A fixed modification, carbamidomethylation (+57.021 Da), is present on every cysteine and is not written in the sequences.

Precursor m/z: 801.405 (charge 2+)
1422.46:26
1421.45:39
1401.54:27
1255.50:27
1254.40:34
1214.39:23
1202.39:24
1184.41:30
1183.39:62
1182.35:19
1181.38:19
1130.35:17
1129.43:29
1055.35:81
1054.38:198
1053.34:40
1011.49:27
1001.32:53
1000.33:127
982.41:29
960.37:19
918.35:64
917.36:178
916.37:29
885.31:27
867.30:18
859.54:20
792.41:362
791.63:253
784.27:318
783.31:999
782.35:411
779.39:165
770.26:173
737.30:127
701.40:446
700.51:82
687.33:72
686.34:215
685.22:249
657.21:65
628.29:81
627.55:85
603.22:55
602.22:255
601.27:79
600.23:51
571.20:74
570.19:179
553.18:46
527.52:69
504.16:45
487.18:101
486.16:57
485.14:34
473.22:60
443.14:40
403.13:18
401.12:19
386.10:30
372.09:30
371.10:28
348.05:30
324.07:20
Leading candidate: TVFAEHISDECK[Label:2H(4)]R[Label:13C(6)]
Certainty: firm, 99%
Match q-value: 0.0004; Neutral mass: 1600.795 Da
Fragment ions:
473.22  y3
602.22  y4
917.36  y7
1054.38  y8
1183.39  y9
1254.40  y10
627.55  y10(2+)
1401.54  y11
701.40  y11(2+)
348.05  b3
685.22  b6
885.31  b8
443.14  b8(2+)
1000.33  b9
1129.43  b10
1421.45  b12
401.12  b4-18
867.30  b8-18
982.41  b9-18
657.21  a6
770.26  a7
792.41  precursor-18(2+)
603.22  y4+i
918.35  y7+i
1001.32  b9+i
1055.35  y8+i
1130.35  b10+i
1184.41  y9+i
1255.50  y10+i
1422.46  b12+i

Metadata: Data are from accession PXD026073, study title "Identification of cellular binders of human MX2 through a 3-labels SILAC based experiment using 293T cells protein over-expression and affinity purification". Taxon: Homo sapiens. Conditions of this sample: strain: 293T; material: cell lysate; extract: streptavidin affinity purification. The protease here was trypsin. Tandem mass spectra were obtained on LTQ Orbitrap Velos. Low-resolution MS/MS; allow 0.5 m/z on fragment masses.